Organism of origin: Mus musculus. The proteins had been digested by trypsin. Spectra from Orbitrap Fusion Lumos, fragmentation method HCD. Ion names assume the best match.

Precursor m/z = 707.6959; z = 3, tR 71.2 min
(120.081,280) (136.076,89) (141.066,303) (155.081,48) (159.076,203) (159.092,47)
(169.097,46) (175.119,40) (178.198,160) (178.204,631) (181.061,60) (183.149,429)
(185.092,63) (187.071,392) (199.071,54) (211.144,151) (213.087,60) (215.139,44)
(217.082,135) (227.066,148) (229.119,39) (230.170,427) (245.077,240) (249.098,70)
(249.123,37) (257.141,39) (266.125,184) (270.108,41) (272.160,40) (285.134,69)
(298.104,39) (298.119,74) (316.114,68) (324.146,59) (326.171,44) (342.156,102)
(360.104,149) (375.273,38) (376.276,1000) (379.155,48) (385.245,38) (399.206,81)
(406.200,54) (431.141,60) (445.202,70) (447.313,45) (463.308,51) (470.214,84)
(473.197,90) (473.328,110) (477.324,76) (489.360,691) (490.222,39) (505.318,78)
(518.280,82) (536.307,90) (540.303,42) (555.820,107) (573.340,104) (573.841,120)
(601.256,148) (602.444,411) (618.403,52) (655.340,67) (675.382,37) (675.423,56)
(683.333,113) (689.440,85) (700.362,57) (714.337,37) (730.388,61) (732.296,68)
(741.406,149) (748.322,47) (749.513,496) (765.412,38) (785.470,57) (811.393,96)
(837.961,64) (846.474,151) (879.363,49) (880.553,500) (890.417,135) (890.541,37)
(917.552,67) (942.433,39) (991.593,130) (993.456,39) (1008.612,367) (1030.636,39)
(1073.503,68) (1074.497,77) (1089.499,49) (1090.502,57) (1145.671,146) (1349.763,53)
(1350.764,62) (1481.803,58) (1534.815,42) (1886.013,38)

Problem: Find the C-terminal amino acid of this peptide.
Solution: Residue: lysine (K).

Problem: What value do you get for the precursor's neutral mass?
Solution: Subtract 1.00728 from the m/z and multiply the result by 3: 2120.066 Da.

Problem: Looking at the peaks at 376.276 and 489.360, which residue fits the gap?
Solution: Here the gap is 113.084, a match for leucine or isoleucine (L/I) with its residue mass of 113.084.

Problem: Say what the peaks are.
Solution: 120.081 Imm-F, 159.076 a2, 187.071 b2, 230.170 intact tag, 298.104 b3-H2O, 316.114 b3, 326.171 internal DPI, 342.156 internal GFH, 360.104 internal DED, 376.276 y1, 399.206 internal PIMG, 431.141 b4, 470.214 internal GFHQ, 473.197 internal MGFH, 489.360 y2, 573.340 y7++, 573.841 y7++ 13C, 602.444 y3, 675.382 y9++, 683.333 internal PIMGFH, 749.513 y4, 880.553 y5, 991.593 y6-NH3, 1008.612 y6, 1145.671 y7, 1349.763 y9, 1350.764 y9 13C

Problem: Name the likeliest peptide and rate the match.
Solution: {"ADEDPIMGFHQMFLLK[TMT6plex]": "99%"}

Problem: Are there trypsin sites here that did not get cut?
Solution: Missed cleavages: none.

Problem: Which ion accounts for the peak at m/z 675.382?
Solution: The m/z 675.382 peak is y9++, meaning the last 9 residues (GFHQMFLLK), charge 2+.

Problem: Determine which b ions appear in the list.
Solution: b2, b3 and b4.